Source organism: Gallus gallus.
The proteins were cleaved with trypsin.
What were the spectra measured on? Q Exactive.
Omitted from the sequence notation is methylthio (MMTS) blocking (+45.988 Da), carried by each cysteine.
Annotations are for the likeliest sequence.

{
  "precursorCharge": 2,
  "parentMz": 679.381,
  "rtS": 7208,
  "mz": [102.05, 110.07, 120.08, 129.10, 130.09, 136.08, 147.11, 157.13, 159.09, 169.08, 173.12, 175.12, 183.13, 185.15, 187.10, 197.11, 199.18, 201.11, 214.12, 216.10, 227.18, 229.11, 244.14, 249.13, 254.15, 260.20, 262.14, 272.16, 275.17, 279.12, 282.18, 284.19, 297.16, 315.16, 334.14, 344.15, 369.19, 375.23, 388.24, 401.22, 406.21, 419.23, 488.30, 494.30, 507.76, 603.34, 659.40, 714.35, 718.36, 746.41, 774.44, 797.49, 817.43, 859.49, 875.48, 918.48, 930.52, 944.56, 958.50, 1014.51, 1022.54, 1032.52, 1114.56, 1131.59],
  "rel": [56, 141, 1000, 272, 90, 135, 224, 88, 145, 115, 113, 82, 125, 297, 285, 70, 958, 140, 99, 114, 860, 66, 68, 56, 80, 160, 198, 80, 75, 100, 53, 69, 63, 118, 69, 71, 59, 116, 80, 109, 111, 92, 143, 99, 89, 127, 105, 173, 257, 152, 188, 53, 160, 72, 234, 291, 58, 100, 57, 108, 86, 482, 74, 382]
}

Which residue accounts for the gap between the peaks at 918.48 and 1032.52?
Peak-to-peak difference 114.04; matches asparagine (N), residue mass 114.04.

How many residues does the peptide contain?
It has 12 residues.

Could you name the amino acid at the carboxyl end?
It is lysine (K).

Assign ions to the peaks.
y_1 (147.11), y_2 (262.14), y_3 (375.23), y_4 (488.30), y_5 (603.34), y_6 (718.36), y_7 (817.43), y_8 (918.48), y_9 (1032.52), y_10 (1131.59), b_2 (227.18), y_1-NH3 (130.09), y_9-H2O (1014.51), y_9-H2O²⁺ (507.76), y_10-NH3 (1114.56), a_2 (199.18), internal NT (216.10), internal DDL (344.15)

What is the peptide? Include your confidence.
LLVNTVDDLIDK (99%)